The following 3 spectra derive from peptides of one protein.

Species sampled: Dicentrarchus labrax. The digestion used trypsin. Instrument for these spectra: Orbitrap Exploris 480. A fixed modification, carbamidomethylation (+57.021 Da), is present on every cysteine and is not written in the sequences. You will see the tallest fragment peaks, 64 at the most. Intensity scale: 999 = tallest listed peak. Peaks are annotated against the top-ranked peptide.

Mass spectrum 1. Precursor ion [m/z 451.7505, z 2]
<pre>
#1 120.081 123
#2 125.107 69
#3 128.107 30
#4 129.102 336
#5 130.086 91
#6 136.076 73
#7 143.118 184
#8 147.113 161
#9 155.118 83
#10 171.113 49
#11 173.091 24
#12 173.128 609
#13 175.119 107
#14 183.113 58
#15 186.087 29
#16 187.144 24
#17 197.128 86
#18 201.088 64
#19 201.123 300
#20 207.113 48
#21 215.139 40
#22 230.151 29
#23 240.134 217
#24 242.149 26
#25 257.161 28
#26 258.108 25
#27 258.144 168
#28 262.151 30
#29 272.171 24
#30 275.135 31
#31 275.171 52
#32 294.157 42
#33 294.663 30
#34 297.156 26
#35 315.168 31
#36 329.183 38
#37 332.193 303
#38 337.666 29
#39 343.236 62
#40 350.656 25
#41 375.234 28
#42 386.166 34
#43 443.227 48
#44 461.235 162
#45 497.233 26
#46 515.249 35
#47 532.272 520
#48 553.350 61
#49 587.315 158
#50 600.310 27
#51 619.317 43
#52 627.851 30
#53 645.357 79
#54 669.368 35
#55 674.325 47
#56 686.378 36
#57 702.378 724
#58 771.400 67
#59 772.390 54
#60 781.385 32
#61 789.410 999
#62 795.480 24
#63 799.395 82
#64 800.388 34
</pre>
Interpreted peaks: 147.113 -> y1, 275.171 -> y2, 332.193 -> y3, 461.235 -> y4, 532.272 -> y5, 645.357 -> y6, 702.378 -> y7, 789.410 -> y8, 201.123 -> b2, 258.144 -> b3, 129.102 -> y1-H2O, 130.086 -> y1-NH3, 257.161 -> y2-H2O, 315.168 -> y3-NH3, 443.227 -> y4-H2O, 515.249 -> y5-NH3, 771.400 -> y8-H2O, 772.390 -> y8-NH3, 183.113 -> b2-H2O, 240.134 -> b3-H2O, 173.128 -> a2, 230.151 -> a3, 143.118 -> internal GI-CO, 171.113 -> internal GI, 173.091 -> internal AE-CO, 186.087 -> internal GQ, 201.088 -> internal AE, 242.149 -> internal GIA, 258.108 -> internal AEG, 329.183 -> internal SGIA, 386.166 -> internal AEGQ
Best match: LSGIAEGQK
Confidence: 99%

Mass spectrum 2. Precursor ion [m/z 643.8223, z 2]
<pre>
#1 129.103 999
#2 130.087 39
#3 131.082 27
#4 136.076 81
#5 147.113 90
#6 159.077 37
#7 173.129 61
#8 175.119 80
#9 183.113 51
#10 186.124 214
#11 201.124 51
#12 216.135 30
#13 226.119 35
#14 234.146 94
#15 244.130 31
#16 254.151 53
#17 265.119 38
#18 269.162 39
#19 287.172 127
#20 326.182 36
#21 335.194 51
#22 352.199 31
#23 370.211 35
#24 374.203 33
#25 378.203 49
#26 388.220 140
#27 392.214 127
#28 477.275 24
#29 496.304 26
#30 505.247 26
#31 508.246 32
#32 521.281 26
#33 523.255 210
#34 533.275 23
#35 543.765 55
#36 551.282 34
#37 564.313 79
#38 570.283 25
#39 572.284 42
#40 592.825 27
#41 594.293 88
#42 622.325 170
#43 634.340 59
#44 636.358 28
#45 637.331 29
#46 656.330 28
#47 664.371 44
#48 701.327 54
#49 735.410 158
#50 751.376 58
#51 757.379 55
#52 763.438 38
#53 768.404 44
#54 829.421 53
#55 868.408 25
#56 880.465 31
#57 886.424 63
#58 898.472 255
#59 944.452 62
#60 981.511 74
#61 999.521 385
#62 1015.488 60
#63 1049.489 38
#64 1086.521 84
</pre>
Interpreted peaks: 175.119 -> y1, 572.284 -> y4, 701.327 -> y5, 829.421 -> y6, 944.452 -> y7, 1015.488 -> y8, 508.246 -> y8^2, 1086.521 -> y9, 543.765 -> y9^2, 594.293 -> y10^2, 201.124 -> b2, 183.113 -> b2-H2O, 254.151 -> b3-H2O, 173.129 -> a2, 136.076 -> imm Y
Best match: VTAAN(+0.98)KEFSYR
Confidence: 99%

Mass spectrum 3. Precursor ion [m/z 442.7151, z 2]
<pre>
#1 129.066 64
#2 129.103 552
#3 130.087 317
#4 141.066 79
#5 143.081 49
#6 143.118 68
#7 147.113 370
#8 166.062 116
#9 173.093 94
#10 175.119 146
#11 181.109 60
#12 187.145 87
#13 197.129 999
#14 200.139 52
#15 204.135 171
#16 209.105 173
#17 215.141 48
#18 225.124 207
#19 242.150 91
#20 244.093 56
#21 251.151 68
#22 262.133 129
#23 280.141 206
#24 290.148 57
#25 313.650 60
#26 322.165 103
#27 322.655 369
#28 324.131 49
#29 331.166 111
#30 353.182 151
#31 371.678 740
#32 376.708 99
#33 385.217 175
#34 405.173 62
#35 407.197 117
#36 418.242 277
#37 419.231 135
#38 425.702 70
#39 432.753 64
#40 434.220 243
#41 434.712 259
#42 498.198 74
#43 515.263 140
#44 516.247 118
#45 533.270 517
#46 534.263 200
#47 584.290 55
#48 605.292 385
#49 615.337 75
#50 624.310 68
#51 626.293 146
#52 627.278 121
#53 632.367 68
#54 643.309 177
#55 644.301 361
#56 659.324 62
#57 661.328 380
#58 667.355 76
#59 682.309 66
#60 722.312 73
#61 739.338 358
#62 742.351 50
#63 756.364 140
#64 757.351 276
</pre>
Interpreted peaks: 147.113 -> y1, 204.135 -> y2, 419.231 -> y4, 605.292 -> y6, 742.351 -> y7, 371.678 -> y7^2, 407.197 -> y8^2, 143.081 -> b2, 280.141 -> b3, 129.103 -> y1-H2O, 130.087 -> y1-NH3, 516.247 -> y5-H2O, 262.133 -> b3-H2O, 324.131 -> internal HAD
Best match: AAHADSQGK
Confidence: 99%

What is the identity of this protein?
Thyroxine-binding globulin (LOC127375470, A0A8P4KNY5).

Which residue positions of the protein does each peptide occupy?
VTAANKEFSYR (47-57), AAHADSQGK (63-71), LSGIAEGQK (338-346).

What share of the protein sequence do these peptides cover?
Coverage = 29/415 residues = 7%.